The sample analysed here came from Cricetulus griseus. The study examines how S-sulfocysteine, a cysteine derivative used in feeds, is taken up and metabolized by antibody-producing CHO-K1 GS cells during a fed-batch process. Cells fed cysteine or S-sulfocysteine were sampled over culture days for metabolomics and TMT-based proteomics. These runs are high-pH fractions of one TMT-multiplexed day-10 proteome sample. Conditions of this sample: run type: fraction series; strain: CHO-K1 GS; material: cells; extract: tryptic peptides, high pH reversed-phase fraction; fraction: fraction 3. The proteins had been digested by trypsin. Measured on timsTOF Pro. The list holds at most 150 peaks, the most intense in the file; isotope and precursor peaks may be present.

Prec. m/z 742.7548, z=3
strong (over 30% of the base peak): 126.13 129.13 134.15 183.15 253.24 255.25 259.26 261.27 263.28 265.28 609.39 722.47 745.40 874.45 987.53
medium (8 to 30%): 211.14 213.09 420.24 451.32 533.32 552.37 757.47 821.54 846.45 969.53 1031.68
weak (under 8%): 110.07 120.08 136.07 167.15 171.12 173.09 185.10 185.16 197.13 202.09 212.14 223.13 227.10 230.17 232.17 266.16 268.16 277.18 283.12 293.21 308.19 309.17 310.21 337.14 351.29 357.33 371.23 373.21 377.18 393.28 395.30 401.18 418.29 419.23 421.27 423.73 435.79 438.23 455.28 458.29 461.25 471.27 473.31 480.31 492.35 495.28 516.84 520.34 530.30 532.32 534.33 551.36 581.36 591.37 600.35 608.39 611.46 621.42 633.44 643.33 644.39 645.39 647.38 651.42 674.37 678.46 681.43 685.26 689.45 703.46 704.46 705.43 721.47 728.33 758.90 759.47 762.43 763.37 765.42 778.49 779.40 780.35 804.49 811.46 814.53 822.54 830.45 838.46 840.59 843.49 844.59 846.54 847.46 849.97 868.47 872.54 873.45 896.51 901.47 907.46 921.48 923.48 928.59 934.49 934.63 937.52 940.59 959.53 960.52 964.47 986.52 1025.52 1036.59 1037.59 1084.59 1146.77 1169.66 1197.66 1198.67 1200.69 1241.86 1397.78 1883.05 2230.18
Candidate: [TMTpro]-IPELLAEGVVDSM[Oxidation]TK[TMTpro]
Certainty: probable, 90%
PTMs: a TMTpro tag on the N-terminus, oxidation on M13 and a TMTpro tag on K15; Chemical formula: C86[13C]14H170N18[15N]4O31S; Backbone bonds with an ion: 7 of 14; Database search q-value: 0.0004; Source protein: Leukocyte elastase inhibitor (Serpinb1, G3GWX6); Location: 144-158; Organism: Cricetulus griseus; Order not fixed by the main ion series: P2-E3, L5-A6, E7-V10, D11-M13
Matched peaks:
129.13 reporter ion
134.15 reporter ion
126.13 reporter ion
552.37 y2
757.47 b4
451.32 y1
644.39 b3
418.29 b1
645.39 b3 isotope
901.47 y5
643.33 y9++
Probable second peptide in the scan: [TMTpro]-DLPDEIPLPLVIGTK[TMTpro] (3+, m/z 743.45): b2 533.32, y3 609.39, y4 722.47, b4 745.40, y5 821.54, b5 874.45, y6 934.63, b6 987.53, y7 1031.68, b8 1197.66